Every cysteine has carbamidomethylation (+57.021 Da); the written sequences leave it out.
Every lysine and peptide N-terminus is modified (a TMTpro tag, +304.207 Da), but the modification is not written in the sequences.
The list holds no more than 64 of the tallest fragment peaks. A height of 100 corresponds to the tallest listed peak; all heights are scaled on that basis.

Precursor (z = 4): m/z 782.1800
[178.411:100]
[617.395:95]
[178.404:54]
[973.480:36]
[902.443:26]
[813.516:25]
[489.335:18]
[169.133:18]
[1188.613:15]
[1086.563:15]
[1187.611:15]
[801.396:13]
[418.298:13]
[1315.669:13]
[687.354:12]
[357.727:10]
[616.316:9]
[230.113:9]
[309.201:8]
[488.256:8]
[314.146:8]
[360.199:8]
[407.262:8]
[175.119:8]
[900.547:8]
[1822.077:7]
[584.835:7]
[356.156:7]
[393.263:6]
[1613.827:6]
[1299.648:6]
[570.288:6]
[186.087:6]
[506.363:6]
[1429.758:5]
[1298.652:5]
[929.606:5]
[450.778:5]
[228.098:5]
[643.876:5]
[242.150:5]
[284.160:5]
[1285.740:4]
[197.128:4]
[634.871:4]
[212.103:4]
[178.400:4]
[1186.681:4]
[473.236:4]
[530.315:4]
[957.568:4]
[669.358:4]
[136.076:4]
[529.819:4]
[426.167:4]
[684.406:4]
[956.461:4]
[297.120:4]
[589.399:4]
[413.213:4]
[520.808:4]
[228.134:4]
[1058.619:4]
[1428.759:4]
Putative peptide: LAQPVSGTQVVQGQIQTLATNAQQGQR, 99%
Mods: only the fixed ones; Monoisotopic mass: 3124.6914 Da; Intensity explained: 62%; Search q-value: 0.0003; Residues whose order the peaks leave open: P4-V5, V11-Q12, G13-Q14, G25-Q26
Fragment assignments: internal-PV-CO (169.133), y1+ (175.119), internal-QG (186.087), internal-PV (197.128), internal-TQ-H2O (212.103), internal-QV (228.134), internal-TQ (230.113), internal-QI (242.150), internal-PVS (284.160), internal-QGQ (314.146), y3+ (360.199), internal-VQGQ (413.213), b1+ (418.298), y4+ (488.256), b2+ (489.335), internal-PVSGTQ (570.288), a3+ (589.399), y5+ (616.316), b3+ (617.395), y6+ (687.354), y7+ (801.396), b5+ (813.516), b6+ (900.547), y8+ (902.443), y9-NH3+ (956.461), b7+ (957.568), y9+ (973.480), b8+ (1058.619), y10+ (1086.563), b9+ (1186.681), y11+ (1187.611), y11+ isotope (1188.613), b10+ (1285.740), y12-NH3+ (1298.652), y12-NH3+ isotope (1299.648), y12+ (1315.669), y13+ (1428.759), y13+ isotope (1429.758), y15+ (1613.827)

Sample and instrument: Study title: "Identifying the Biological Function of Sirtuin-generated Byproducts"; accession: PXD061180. Sample from Homo sapiens. Conditions of this sample: strain: HCT116; material: cell lysate; extract: soluble fraction after 48-58 °C heat gradient; multiplexed treatments: water control, O-acetyl-ADP-ribose, ADP-ribose, nicotinamide, NAD, AMP (1 mM each). Cleavage enzyme: trypsin. MS2 spectra: HCD, acquired on Orbitrap Fusion Lumos.